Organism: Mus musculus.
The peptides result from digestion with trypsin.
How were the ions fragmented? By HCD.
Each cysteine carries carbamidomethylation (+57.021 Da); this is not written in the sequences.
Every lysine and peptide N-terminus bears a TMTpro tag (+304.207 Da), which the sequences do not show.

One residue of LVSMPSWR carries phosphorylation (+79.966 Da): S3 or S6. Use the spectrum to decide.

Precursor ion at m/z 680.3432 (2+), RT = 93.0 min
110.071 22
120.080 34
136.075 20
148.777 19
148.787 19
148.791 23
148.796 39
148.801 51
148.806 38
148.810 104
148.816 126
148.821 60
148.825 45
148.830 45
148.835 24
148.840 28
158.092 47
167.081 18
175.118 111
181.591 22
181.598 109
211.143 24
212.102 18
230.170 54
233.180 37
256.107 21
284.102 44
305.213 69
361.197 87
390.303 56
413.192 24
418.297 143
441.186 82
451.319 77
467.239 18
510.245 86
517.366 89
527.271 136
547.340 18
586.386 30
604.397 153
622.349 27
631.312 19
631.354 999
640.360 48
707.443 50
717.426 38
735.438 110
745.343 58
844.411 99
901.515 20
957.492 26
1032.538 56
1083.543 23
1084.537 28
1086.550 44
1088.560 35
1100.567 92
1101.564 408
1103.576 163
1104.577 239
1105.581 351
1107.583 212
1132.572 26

It sits on S6: LVSMPS(ph)WR. A modification at S6 accounts for b3 at 604.397 and b4 at 735.438, whereas one at S3 does not.

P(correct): 99%
Marked peaks:
| m/z | ion |
|---|---|
| 158.09 | y1-NH3 |
| 175.12 | y1 |
| 305.21 | tag ion |
| 361.20 | y2 |
| 390.30 | a1 |
| 418.30 | b1 |
| 517.37 | b2 |
| 527.27 | y4-H3PO4 |
| 586.39 | b3-H2O |
| 604.40 | b3 |
| 631.35 | precursor-H3PO4²⁺ |
| 707.44 | a4 |
| 717.43 | b4-H2O |
| 735.44 | b4 |
| 745.34 | y6-H3PO4 |
| 844.41 | y7-H3PO4 |
| 901.52 | b6-H3PO4 |